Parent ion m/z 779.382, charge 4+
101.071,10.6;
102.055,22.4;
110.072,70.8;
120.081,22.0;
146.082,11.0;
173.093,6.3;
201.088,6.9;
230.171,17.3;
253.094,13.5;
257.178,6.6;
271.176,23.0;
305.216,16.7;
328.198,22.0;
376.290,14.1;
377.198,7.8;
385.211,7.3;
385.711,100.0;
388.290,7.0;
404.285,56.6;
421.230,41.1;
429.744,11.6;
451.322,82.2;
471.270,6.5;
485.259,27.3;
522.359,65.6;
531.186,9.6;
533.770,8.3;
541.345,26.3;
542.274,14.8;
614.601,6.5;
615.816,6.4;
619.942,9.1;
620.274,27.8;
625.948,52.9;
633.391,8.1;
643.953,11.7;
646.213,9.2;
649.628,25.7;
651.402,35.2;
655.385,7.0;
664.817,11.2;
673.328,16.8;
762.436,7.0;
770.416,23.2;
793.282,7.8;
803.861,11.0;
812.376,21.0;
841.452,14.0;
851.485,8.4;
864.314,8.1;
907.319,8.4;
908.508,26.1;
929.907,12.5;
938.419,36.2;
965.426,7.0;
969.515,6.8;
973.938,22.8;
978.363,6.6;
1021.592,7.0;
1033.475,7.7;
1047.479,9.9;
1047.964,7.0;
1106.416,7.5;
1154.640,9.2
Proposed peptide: [TMTpro]-VHNDAQNFDYDHDAFLGAEEAK[TMTpro]
Chance of being right: 99%
Modifications: a TMTpro tag on the N-terminus and a TMTpro tag on K22 | Chemical formula: C125[13C]14H202N32[15N]4O45 | Share of listed intensity explained: 83% | Backbone bonds with an ion: 17 of 21 | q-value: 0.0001
Explained peaks:
immonium Q 101.07
immonium E 102.06
immonium H 110.07
immonium F 120.08
internal AE-CO 173.09
internal AE 201.09
internal DH 253.09
b2^2 271.18
whole tag 305.22
b3^2 328.20
a1 376.29
b4-NH3^2 377.20
b4^2 385.71
b1 404.29
b5^2 421.23
y1 451.32
b6^2 485.26
y2 522.36
internal DYDH 531.19
b7-NH3^2 533.77
b2 541.35
b8^2 615.82
b13^3 625.95
y3-H2O 633.39
b14^3 649.63
y3 651.40
b3 655.39
b9-NH3^2 664.82
b9^2 673.33
y4-H2O 762.44
b4 770.42
b11-NH3^2 803.86
b11^2 812.38
b5 841.45
y5 851.49
y6 908.51
b13-NH3^2 929.91
b13^2 938.42
b14-NH3^2 965.43
b6 969.52
b14^2 973.94
y7 1021.59
b15^2 1047.48

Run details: The sample material stems from Mus musculus. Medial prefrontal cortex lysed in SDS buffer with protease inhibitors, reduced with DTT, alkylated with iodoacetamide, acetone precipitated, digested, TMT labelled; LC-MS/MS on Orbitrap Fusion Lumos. Sample details: material: medial prefrontal cortex. Proteins were proteolysed with trypsin. MS used: Orbitrap Fusion Lumos.